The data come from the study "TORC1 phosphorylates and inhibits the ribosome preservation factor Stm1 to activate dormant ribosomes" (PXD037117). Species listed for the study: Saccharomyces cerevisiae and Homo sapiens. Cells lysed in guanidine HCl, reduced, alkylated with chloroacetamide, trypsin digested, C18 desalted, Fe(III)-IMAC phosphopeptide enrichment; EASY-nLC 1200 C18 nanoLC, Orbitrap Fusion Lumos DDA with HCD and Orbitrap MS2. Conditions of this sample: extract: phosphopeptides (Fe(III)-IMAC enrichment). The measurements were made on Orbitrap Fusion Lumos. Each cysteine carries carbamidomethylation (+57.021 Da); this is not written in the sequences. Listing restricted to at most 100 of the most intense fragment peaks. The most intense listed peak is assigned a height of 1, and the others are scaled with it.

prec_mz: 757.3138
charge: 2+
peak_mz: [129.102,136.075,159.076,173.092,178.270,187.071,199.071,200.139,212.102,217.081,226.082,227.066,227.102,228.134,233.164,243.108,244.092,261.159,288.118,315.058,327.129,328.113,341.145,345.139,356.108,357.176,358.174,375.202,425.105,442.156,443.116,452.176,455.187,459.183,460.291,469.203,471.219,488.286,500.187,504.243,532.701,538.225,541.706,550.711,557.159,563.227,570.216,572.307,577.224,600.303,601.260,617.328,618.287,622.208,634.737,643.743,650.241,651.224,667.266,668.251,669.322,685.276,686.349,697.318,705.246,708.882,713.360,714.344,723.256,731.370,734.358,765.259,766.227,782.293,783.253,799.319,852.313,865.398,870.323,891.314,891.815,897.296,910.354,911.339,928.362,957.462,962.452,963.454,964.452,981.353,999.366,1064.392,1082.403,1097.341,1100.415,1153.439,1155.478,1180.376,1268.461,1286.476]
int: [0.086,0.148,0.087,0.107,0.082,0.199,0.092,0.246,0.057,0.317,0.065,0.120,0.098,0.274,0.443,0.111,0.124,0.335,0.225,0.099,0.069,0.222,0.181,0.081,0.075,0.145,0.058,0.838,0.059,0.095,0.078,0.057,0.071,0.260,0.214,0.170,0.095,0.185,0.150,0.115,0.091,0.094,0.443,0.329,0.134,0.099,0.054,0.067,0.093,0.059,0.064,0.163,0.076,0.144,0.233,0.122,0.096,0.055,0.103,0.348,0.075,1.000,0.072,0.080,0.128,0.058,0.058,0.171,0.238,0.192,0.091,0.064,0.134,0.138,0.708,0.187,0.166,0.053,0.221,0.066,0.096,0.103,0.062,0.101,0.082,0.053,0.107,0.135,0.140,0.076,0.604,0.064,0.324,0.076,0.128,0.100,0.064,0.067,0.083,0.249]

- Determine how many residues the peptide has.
  Its length is 12 residues.

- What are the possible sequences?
  FLNIENPENQS(ph)E
Estimated probability: 99%

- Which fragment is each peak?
  y6-H3PO4 at 685.276 | b3 at 375.202 | y6 at 783.253 | a2 at 233.164 | b2 at 261.159 | y2-H3PO4 at 217.081 | y4-H3PO4 at 459.183 | a4 at 460.291 | b6 at 731.370 | y7-H3PO4 at 799.319 | b4 at 488.286 | internal ENP at 341.145 | b6-NH3 at 714.344 | internal PENQ at 469.203 | b5 at 617.328 | internal NIE at 357.176 | y4 at 557.159 | y6-NH3 at 766.227 | y7 at 897.296 | y2 at 315.058 | internal NIEN at 471.219 | y8-H3PO4 at 928.362 | y3-H3PO4 at 345.139 | y3 at 443.116 | internal NPEN at 455.187 | y10-H3PO4 at 1155.478 | y3-H2O at 425.105 | b5-NH3 at 600.303 | b3-NH3 at 358.174 | b6-H2O at 713.360 | b8 at 957.462

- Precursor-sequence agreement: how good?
  theoretical_mz=757.3140; error=-0.2 ppm.

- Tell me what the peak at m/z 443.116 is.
  The peak at m/z 443.116 comes from y3, that is, the last 3 residues (QSE), charge 1+.